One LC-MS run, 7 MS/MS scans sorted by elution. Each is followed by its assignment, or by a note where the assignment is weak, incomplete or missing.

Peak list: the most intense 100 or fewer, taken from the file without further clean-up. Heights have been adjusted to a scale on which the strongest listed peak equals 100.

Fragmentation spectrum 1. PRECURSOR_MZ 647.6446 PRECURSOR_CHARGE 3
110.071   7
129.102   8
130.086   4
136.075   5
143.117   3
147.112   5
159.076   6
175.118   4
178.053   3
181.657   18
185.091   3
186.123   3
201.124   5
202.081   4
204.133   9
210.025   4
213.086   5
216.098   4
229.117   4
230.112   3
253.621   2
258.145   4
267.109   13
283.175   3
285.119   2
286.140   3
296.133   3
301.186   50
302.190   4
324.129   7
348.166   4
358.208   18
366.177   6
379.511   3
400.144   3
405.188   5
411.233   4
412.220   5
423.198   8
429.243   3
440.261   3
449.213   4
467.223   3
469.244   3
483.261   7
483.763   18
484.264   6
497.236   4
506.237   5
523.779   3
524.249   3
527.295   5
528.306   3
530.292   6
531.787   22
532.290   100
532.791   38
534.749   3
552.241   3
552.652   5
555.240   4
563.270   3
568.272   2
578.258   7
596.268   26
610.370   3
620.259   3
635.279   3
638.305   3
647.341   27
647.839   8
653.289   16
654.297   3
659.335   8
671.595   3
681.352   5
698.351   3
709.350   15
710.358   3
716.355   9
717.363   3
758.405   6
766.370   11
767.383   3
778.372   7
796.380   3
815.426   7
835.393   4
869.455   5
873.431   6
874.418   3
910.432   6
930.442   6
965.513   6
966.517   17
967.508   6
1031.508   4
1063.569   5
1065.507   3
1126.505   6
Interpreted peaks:
| m/z | ion |
|---|---|
| 110.071 | Imm-H |
| 129.102 | y(1)-H2O |
| 130.086 | y(1)-NH3 |
| 147.112 | y(1) |
| 186.123 | y(2)-H2O |
| 204.133 | y(2) |
| 267.109 | b(2) |
| 283.175 | y(3)-H2O |
| 301.186 | y(3) |
| 302.190 | y(3) isotope |
| 348.166 | b(3)-H2O |
| 366.177 | b(3) |
| 411.233 | y(4)-H2O |
| 412.220 | y(4)-NH3 |
| 429.243 | y(4) |
| 449.213 | b(4)-H2O |
| 467.223 | b(4) |
| 497.236 | b(9)-H2O^2 |
| 506.237 | b(9)^2 |
| 530.292 | y(5) |
| 555.240 | b(10)-NH3^2 |
| 568.272 | a(5) |
| 578.258 | b(5)-H2O |
| 596.268 | b(5) |
| 681.352 | a(6) |
| 698.351 | y(6)-H2O |
| 709.350 | b(6) |
| 710.358 | b(6) isotope |
| 716.355 | y(6) |
| 717.363 | y(6) isotope |
| 778.372 | b(7)-H2O |
| 796.380 | b(7) |
| 815.426 | y(7) |
| 910.432 | b(8) |
| 930.442 | y(8) |
| 1031.508 | y(9) |
| 1126.505 | b(10) |
Best hit: HEVTEISNTDVE[Carbamidomethyl]TQPGK
Confidence: 70%
Other possibilities: anything else (30%)
Neutral mass: 1939.912 Da

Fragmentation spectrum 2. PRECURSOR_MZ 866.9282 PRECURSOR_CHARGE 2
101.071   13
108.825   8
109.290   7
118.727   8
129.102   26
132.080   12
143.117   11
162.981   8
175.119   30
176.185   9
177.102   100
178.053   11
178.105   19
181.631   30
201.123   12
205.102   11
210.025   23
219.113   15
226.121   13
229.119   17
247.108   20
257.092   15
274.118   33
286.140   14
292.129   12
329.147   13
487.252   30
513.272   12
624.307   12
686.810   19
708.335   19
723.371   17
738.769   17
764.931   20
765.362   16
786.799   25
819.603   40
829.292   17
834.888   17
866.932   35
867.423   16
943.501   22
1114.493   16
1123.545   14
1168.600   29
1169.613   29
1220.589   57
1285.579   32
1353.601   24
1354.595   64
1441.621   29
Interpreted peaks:
| m/z | ion |
|---|---|
| 129.102 | y(1)-H2O |
| 201.123 | a(2) |
| 229.119 | b(2) |
| 487.252 | y(5) |
| 513.272 | b(5) |
| 624.307 | y(6) |
| 723.371 | y(7) |
| 765.362 | b(14)^2 |
| 866.932 | parent^2 |
| 1123.545 | y(10) |
| 1220.589 | y(11) |
Best hit: LDVNAPDID[Carbamidomethyl]VHGPEGK
Confidence: 20%
Other possibilities: LDVNAPD[Carbamidomethyl]IDVHGPEGK (20%); anything else (60%)
Localization is not certain.
Neutral mass: 1731.842 Da

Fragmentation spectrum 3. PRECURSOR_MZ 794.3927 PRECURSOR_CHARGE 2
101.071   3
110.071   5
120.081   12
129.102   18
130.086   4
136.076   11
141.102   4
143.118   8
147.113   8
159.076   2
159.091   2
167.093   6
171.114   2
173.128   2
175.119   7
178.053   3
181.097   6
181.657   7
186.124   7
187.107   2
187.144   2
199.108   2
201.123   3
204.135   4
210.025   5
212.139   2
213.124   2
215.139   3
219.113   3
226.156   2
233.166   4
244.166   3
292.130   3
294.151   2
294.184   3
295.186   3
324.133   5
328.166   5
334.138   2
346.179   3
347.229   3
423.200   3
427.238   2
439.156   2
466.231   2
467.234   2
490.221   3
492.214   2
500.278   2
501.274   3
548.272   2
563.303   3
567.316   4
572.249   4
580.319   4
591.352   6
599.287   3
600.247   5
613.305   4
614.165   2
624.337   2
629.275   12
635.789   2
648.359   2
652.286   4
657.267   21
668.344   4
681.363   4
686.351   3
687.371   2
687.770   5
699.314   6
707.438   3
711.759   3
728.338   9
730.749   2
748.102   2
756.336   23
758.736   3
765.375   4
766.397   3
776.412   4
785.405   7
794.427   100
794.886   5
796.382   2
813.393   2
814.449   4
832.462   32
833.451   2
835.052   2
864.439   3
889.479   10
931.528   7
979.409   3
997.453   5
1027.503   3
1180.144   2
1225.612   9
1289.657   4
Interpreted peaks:
| m/z | ion |
|---|---|
| 110.071 | Imm-H |
| 120.081 | Imm-F |
| 129.102 | y(1)-H2O |
| 130.086 | y(1)-NH3 |
| 147.113 | y(1) |
| 219.113 | b(2) |
| 328.166 | internal-PFT-H2O |
| 334.138 | b(3) |
| 346.179 | internal-PFT |
| 347.229 | y(3) |
| 423.200 | internal-EH[Carbamidomethyl]V |
| 439.156 | internal-DEH[Carbamidomethyl] |
| 490.221 | b(9)-H2O^2 |
| 563.303 | y(10)^2 |
| 591.352 | y(5) |
| 629.275 | a(5) |
| 657.267 | b(5) |
| 728.338 | a(6) |
| 756.336 | b(6) |
| 785.405 | parent-H2O^2 |
| 814.449 | y(8)-H2O |
| 832.462 | y(8) |
| 931.528 | y(9) |
| 979.409 | b(9)-H2O |
| 997.453 | b(9) |
Best hit: FADEH[Carbamidomethyl]VPGSPFTVK
Confidence: 60%
Other possibilities: FADE[Carbamidomethyl]HVPGSPFTVK (5%); [Carbamidomethyl]-FADEHVPGSPFTVK (5%); anything else (30%)
Localization is not certain.
Neutral mass: 1586.771 Da

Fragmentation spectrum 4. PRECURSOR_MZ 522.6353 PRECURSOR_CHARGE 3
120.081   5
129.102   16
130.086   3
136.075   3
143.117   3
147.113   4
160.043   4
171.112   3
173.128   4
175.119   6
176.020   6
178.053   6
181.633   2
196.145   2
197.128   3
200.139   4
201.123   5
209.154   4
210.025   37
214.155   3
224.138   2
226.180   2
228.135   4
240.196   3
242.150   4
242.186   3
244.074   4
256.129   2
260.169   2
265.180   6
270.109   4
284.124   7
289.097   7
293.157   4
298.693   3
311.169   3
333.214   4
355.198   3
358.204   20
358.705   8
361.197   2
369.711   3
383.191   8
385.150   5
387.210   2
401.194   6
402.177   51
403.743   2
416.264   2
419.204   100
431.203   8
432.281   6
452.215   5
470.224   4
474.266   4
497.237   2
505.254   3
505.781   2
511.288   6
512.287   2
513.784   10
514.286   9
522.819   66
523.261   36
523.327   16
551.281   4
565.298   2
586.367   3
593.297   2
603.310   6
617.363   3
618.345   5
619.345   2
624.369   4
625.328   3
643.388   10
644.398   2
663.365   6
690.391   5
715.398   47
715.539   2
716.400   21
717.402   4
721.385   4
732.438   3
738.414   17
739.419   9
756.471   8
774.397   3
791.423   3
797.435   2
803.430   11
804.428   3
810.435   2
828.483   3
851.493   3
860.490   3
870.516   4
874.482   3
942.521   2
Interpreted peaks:
| m/z | ion |
|---|---|
| 129.102 | y(1)-H2O |
| 130.086 | y(1)-NH3 |
| 147.113 | y(1) |
| 242.186 | b(2) |
| 270.109 | internal-GPD |
| 333.214 | y(3) |
| 358.204 | y(6)^2 |
| 358.705 | y(6)^2 isotope |
| 361.197 | b(7)-NH3^2 |
| 369.711 | b(7)^2 |
| 383.191 | internal-PE[Carbamidomethyl]V |
| 432.281 | y(4) |
| 470.224 | internal-PE[Carbamidomethyl]VS |
| 511.288 | b(5) |
| 512.287 | b(5) isotope |
| 618.345 | y(5) |
| 619.345 | y(5) isotope |
| 624.369 | b(6) |
| 715.398 | y(6) |
| 716.400 | y(6) isotope |
| 717.402 | y(6) 2nd isotope |
| 721.385 | b(7)-NH3 |
| 738.414 | b(7) |
| 739.419 | b(7) isotope |
| 828.483 | y(7) |
| 851.493 | b(8) |
| 942.521 | y(8) |
Best hit: LKGPDINLPE[Carbamidomethyl]VSVK
Confidence: 90%
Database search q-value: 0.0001
Protein's organism: Mus musculus
Neutral mass: 1564.884 Da

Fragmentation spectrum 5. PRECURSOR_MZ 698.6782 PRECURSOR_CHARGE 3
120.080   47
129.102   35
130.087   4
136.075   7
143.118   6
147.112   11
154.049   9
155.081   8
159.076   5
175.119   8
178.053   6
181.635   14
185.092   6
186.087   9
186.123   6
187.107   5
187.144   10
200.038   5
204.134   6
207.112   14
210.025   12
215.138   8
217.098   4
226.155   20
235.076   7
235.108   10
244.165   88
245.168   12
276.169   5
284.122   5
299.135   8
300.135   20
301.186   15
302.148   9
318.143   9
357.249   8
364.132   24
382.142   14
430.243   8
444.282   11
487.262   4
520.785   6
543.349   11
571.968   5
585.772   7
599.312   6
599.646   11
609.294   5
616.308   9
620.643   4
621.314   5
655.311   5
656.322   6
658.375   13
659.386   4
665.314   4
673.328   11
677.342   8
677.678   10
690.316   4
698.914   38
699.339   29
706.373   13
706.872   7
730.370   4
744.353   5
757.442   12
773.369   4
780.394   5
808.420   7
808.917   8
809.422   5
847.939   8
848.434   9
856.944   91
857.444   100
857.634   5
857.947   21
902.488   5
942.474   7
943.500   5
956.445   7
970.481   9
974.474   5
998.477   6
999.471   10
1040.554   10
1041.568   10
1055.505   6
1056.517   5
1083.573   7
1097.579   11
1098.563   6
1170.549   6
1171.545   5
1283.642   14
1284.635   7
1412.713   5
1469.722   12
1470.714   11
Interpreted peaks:
| m/z | ion |
|---|---|
| 120.080 | Imm-F |
| 129.102 | y(1)-H2O |
| 130.087 | y(1)-NH3 |
| 147.112 | y(1) |
| 155.081 | internal-PG |
| 186.123 | internal-KG |
| 187.107 | internal-VS |
| 207.112 | a(2) |
| 217.098 | b(2)-H2O |
| 226.155 | y(2)-H2O |
| 235.076 | internal-SM[Oxidation] |
| 235.108 | b(2) |
| 244.165 | y(2) |
| 245.168 | y(2) isotope |
| 276.169 | internal-FK |
| 284.122 | internal-PE[Carbamidomethyl] |
| 302.148 | internal-PGF |
| 318.143 | b(3)-CH4SO |
| 357.249 | y(3) |
| 364.132 | b(3)-H2O |
| 382.142 | b(3) |
| 430.243 | internal-PGFK |
| 444.282 | y(4) |
| 487.262 | internal-PGFKG |
| 520.785 | y(9)^2 |
| 543.349 | y(5) |
| 616.308 | internal-PGFKGE |
| 620.643 | y(17)^3 |
| 658.375 | y(6) |
| 677.342 | parent-CH4SO^3 |
| 677.678 | parent-CH4SO^3 isotope |
| 706.373 | y(13)^2 |
| 706.872 | y(13)^2 isotope |
| 757.442 | y(7) |
| 808.420 | y(15)^2 |
| 808.917 | y(15)^2 isotope |
| 809.422 | y(15)^2 2nd isotope |
| 847.939 | y(16)-H2O^2 |
| 848.434 | y(16)-H2O^2 isotope |
| 856.944 | y(16)^2 |
| 857.444 | y(16)^2 isotope |
| 857.947 | y(16)^2 2nd isotope |
| 943.500 | y(8) |
| 1040.554 | y(9) |
| 1097.579 | y(10) |
| 1283.642 | y(12) |
| 1284.635 | y(12) isotope |
Best hit: FSM[Oxidation]PGFKGEGPE[Carbamidomethyl]VDVSLPK
Confidence: 90%
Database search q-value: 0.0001
Protein's organism: Mus musculus
Neutral mass: 2093.013 Da

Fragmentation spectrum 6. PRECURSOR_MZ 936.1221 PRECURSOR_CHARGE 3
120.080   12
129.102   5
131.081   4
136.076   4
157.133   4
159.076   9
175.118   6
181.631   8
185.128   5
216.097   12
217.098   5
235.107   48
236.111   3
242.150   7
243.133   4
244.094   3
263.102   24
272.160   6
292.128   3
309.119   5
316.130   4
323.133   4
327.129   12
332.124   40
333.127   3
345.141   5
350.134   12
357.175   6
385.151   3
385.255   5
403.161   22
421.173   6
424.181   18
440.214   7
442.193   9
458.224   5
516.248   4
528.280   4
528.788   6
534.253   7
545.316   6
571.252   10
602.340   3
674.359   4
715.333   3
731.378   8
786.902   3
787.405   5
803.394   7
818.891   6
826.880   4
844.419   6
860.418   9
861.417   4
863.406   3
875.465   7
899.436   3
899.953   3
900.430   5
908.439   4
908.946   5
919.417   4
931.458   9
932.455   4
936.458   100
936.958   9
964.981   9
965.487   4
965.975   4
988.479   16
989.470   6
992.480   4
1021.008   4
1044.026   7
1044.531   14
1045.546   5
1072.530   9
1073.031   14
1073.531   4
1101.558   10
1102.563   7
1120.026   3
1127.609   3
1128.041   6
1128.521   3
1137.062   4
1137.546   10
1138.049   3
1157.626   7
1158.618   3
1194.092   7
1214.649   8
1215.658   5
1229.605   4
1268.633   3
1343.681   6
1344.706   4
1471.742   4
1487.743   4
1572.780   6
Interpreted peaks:
| m/z | ion |
|---|---|
| 120.080 | Imm-F |
| 129.102 | y(1)-H2O |
| 131.081 | internal-SA-CO |
| 157.133 | internal-AL-CO |
| 159.076 | internal-SA |
| 185.128 | internal-AL |
| 216.097 | internal-SQ |
| 217.098 | internal-SQ isotope |
| 235.107 | a(2) |
| 236.111 | a(2) isotope |
| 242.150 | internal-QL |
| 243.133 | internal-LE |
| 244.094 | internal-QD |
| 263.102 | b(2) |
| 272.160 | internal-SAL |
| 327.129 | internal-ESQ-H2O |
| 332.124 | b(3)-H2O |
| 333.127 | b(3)-H2O isotope |
| 345.141 | internal-ESQ |
| 350.134 | b(3) |
| 357.175 | internal-LQD |
| 403.161 | b(4)-H2O |
| 421.173 | b(4) |
| 458.224 | internal-LESQ |
| 516.248 | b(5)-H2O |
| 528.280 | y(4)-NH3 |
| 534.253 | b(5) |
| 545.316 | y(4) |
| 731.378 | y(5) |
| 786.902 | y(12)^2 |
| 787.405 | y(12)^2 isotope |
| 844.419 | y(13)^2 |
| 860.418 | y(6) |
| 861.417 | y(6) isotope |
| 899.436 | y(14)-H2O^2 |
| 908.439 | y(14)^2 |
| 908.946 | y(14)^2 isotope |
| 964.981 | y(15)^2 |
| 965.487 | y(15)^2 isotope |
| 988.479 | y(7) |
| 1072.530 | y(17)^2 |
| 1073.031 | y(17)^2 isotope |
| 1073.531 | y(17)^2 2nd isotope |
| 1101.558 | y(8) |
| 1102.563 | y(8) isotope |
| 1128.041 | y(18)-H2O^2 |
| 1128.521 | y(18)-NH3^2 |
| 1137.062 | y(18)^2 |
| 1214.649 | y(9) |
| 1215.658 | y(9) isotope |
| 1343.681 | y(10) |
| 1471.742 | y(11) |
| 1572.780 | y(12) |
Best hit: DFSALESQLQDTQELLQEE[Carbamidomethyl]NRQK
Confidence: 45%
Other possibilities: DFSALESQLQDTQELLQE[Carbamidomethyl]ENRQK (20%); DFSALESQLQDTQE[Carbamidomethyl]LLQEENRQK (5%); anything else (30%)
Localization is not certain.
Neutral mass: 2805.344 Da

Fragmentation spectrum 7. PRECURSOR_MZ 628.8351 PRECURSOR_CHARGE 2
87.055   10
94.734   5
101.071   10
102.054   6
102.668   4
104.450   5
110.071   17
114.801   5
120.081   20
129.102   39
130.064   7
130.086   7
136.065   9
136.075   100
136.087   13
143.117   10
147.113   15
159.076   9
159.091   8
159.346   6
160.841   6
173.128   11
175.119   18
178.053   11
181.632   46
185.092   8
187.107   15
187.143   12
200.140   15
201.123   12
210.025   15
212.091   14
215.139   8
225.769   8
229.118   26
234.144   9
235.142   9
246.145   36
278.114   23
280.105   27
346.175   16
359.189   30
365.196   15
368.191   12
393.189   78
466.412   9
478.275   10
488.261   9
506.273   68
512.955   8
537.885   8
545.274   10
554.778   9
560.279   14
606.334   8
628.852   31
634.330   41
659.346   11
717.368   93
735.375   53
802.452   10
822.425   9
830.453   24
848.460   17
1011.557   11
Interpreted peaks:
| m/z | ion |
|---|---|
| 87.055 | Imm-N |
| 101.071 | Imm-Q |
| 110.071 | Imm-H |
| 136.075 | Imm-Y |
| 187.143 | internal-TL-CO |
| 215.139 | internal-TL |
| 229.118 | y(2)-NH3 |
| 246.145 | y(2) |
| 278.114 | internal-YN |
| 280.105 | b(2) |
| 359.189 | b(6)-H2O^2 |
| 365.196 | a(3) |
| 368.191 | b(6)^2 |
| 393.189 | b(3) |
| 478.275 | a(4) |
| 488.261 | b(4)-H2O |
| 506.273 | b(4) |
| 554.778 | b(9)-NH3^2 |
| 606.334 | a(5) |
| 634.330 | b(5) |
| 717.368 | b(6)-H2O |
| 735.375 | b(6) |
| 830.453 | b(7)-H2O |
| 848.460 | b(7) |
Best hit: [Formyl]-HNLLQTLYNI
Confidence: 90%
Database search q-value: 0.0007
Protein's organism: Mus musculus
Neutral mass: 1255.656 Da

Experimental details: The sample was obtained from Mus musculus. Experimental condition: material: keratinocytes; genotype: Cre-inducible TurboID-MAP3K1 transgenic. Digestion: trypsin. Acquisition: HCD on Orbitrap Eclipse.